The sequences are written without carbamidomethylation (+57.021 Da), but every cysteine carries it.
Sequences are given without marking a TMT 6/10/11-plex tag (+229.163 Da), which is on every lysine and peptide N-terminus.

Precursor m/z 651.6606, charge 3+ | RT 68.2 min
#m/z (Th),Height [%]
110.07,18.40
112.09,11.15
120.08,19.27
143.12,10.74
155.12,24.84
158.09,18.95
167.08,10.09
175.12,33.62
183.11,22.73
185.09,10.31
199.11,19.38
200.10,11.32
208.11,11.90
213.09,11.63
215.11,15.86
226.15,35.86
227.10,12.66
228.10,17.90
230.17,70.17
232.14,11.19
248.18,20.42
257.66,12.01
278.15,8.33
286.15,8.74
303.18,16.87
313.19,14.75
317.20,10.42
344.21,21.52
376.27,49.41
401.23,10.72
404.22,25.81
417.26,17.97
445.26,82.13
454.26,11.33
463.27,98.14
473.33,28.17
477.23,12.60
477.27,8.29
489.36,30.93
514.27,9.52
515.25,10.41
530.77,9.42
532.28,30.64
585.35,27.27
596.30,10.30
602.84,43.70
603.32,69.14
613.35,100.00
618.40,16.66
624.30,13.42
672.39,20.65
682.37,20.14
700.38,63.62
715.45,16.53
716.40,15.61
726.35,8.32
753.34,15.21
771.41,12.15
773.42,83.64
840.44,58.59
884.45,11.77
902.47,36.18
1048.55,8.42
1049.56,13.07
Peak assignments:
175.12 → y1 +R
232.14 → y2 +G
303.18 → y3 +A
404.22 → y4 +T
532.28 → y5 +Q
603.32 → y6 +A
716.40 → y7 +L
773.42 → y8 +G
902.47 → y9 +E
344.21 → b1 +N
445.26 → b2 +T
613.35 → b4 +PA
700.38 → b5 +S
771.41 → b6 +A
158.09 → y1-NH3
215.11 → y2-NH3
286.15 → y3-NH3
514.27 → y5-H2O
515.25 → y5-NH3
884.45 → y9-H2O
682.37 → b5-H2O
840.44 → b7-H3PO4
417.26 → a2
585.35 → a4
672.39 → a5
199.11 → internal TP
200.10 → internal AQ
313.19 → internal LAQ
112.09 → imm. R-NH3
230.17 → whole tag
Peptide call: NTPASAS(ph)LEGLAQTAGR, 99%
Modifications: phosphorylation on S7 | Calculated mass: 1951.9567 Da | Matched intensity: 59% | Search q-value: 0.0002

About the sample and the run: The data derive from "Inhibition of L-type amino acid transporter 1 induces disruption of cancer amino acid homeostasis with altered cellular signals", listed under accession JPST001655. The biological material was derived from Homo sapiens. Sample details: material: biliary tract cancer cells; strain: KKU-100; time: 15 min; extract: Fe(III)-IMAC phosphopeptide enrichment. The digesting enzyme was trypsin. Instrument for these spectra: Q Exactive.